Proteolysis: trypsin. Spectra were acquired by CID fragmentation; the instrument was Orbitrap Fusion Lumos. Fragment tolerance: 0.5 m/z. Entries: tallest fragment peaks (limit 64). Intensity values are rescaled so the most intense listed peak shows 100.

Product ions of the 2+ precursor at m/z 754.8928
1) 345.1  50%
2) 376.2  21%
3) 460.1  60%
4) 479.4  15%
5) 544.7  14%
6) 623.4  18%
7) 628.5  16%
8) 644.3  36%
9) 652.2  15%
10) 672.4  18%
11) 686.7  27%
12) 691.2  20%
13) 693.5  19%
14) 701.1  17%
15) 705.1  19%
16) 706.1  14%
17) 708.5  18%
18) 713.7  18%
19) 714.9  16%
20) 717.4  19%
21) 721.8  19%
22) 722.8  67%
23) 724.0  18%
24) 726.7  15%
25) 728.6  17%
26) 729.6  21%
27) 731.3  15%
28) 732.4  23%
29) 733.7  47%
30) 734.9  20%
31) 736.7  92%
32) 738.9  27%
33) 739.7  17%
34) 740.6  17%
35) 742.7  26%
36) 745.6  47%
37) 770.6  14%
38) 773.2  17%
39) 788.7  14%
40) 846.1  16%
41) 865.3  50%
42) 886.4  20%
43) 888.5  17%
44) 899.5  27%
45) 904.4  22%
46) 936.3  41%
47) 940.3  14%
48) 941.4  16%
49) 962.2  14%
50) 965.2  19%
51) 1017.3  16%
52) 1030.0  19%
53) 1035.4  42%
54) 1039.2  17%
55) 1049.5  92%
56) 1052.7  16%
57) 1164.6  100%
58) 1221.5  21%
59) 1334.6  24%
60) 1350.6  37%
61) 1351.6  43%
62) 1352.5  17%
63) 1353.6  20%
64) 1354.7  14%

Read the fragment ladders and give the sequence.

Charge 2+ and m/z 754.8928 put the neutral mass of the precursor at 1507.771 Da.

Stepping through the y ions from the C-terminus, beginning from water plus a proton (19.018):
y? 644.3: +625.3 = a gap (residues unknown)
y? 773.2: +128.9 = E
y? 886.4: +113.2 = L/I
y? 1049.5: +163.1 = Y
y? 1164.6: +115.1 = D
What remains between the final y ion and the whole peptide (MH+)? 344.2 = D with the terminal +229.16

The b ladder begins at 1.007 (a proton) and is read from the N-terminus:
b2 460.1: +459.1 = maybe D + D, or E + T, or M + V, after taking off the terminal +229.16; order not shown
b? 865.3: +405.2 = a gap (residues unknown)
b? 936.3: +71.0 = A
b? 1035.4: +99.1 = V
b? 1221.5: +186.1 = maybe W, or A + D, or E + G, or S + V; order not shown
b? 1334.6: +113.1 = L/I
Interval from the last b ion to the full peptide (MH+ less H2O): 156.2 = R

The steps fix [TMT6plex]-DDYLEAV[186.1]LR, where a mass stands for residues that they leave open. Each L may be isoleucine.

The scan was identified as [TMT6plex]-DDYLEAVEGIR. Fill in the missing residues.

186.1: EG, 186.064 by calculation
Total: 1507.772 Da calculated, 1507.771 Da from the precursor.

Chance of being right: 99%
Annotation:
1164.6,y10
1049.5,y9
460.1,b2
345.1,y3 or b1
865.3,b5
745.6,p-H2O^2+
1035.4,b7
936.3,b6
644.3,y6
1334.6,b10
1221.5,b9
886.4,y8
773.2,y7